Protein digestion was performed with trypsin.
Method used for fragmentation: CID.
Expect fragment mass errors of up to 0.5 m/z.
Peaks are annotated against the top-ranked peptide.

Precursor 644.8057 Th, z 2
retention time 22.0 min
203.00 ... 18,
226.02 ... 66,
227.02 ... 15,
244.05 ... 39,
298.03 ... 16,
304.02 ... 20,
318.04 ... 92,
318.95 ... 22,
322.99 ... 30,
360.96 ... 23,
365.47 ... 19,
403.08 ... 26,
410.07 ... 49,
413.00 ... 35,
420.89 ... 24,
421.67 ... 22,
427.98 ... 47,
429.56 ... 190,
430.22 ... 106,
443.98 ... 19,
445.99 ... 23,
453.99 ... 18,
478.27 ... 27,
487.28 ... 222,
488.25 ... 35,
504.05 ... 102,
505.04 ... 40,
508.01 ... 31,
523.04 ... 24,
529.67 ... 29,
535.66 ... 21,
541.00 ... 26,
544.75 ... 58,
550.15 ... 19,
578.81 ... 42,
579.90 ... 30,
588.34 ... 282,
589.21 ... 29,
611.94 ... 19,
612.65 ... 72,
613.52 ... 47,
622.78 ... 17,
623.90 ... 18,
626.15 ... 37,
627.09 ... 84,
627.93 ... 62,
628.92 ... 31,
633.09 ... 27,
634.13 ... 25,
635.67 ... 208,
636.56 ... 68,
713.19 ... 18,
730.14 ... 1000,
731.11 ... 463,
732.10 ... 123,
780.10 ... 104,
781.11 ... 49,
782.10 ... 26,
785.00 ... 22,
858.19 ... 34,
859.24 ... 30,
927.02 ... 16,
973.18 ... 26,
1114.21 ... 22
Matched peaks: 413.00 (b4-H2O), 429.56 (y7++), 487.28 (y4-NH3 or y8++), 504.05 (y4), 505.04 (y4 iso1), 544.75 (y9++), 588.34 (y10++), 635.67 (p-H2O++), 730.14 (y6), 731.11 (y6 iso1)
Sequence: [+42.0106]-ASDDKPETVER
Conf.: very strong
Formula: C52H85N15O23
Calculated monoisotopic mass: 1287.5943 Da
Precursor error: +2.0 ppm
Matched intensity: 57%
Neutral mass: 1287.597 Da
Order not fixed by the main ion series: P6-E7, T8-R11